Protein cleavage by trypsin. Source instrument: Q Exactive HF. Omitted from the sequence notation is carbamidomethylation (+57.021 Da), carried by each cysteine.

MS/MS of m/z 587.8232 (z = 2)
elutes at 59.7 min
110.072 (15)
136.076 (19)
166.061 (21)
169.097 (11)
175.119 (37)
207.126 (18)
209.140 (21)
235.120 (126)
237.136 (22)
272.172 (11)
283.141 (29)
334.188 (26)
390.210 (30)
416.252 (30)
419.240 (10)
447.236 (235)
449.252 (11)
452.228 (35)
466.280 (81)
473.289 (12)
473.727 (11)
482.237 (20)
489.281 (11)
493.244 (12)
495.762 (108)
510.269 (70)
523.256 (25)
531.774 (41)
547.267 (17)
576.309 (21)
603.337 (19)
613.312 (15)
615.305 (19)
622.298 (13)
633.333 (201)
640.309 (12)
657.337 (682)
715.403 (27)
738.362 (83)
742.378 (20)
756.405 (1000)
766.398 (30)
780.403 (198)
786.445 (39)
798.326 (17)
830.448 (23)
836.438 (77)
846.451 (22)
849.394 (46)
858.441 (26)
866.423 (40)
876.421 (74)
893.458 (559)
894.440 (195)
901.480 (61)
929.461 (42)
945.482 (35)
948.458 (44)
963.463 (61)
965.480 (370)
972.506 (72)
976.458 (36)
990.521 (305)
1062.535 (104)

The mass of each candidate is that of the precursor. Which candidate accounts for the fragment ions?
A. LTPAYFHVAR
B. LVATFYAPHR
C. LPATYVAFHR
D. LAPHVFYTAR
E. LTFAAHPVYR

D, peptide LAPHVFYTAR. Number of matched b and y ions: 1 for A, 1 for B, 3 for C, 9 for D and 2 for E.

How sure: 99%
Identified fragments: y1 175.119 | y4 510.269 | y5 657.337 | y6 756.405 | y7 893.458 | y7^2 447.236 | y8 990.521 | y8^2 495.762 | b4 419.240 | y4-NH3 493.244 | y5-NH3 640.309 | y8-H2O 972.506 | int AP 169.097 | int PH-CO 207.126 | int HV-CO 209.140 | int PH 235.120 | int HV 237.136 | int PHV 334.188 | int HVFY 547.267 | Imm-H 110.072 | Imm-Y 136.076
Apparently also in the isolation window: STAYEDYYYHPPPR, charge 3, m/z 586.93; its peaks: y2 272.172 | y4 466.280 | y5 603.337 | y6 766.398 | y7 929.461